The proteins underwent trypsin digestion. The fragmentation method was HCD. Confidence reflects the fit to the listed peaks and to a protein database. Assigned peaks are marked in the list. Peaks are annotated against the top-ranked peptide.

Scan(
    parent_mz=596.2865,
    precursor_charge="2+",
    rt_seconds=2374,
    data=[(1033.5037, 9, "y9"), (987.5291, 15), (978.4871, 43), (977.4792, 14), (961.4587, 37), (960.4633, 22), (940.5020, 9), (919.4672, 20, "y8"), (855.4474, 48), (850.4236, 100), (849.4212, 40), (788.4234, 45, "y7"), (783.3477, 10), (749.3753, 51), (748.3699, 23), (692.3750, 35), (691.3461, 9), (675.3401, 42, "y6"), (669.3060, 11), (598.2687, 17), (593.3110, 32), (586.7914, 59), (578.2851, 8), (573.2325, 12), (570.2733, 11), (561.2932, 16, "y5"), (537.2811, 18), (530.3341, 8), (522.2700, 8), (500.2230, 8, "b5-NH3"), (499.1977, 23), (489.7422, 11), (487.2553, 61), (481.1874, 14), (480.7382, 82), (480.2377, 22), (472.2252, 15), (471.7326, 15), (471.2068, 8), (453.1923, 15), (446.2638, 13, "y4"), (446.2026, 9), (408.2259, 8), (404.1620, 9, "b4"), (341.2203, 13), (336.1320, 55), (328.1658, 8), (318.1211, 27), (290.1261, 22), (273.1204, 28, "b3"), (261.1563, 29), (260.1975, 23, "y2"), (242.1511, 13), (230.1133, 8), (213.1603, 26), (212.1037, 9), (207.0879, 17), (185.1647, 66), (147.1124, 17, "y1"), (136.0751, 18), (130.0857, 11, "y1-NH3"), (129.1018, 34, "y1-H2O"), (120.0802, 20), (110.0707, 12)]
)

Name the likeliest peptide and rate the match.
TGNMLNDADIK [0.99]
Probable co-eluting peptide: VLQTGGFPEGGK/2 at m/z 595.31, with 213.1603 (b2), 261.1563 (y3), 341.2203 (b3), 487.2553 (y5), 691.3461 (y7), 748.3699 (y8), 849.4212 (y9), 977.4792 (y10)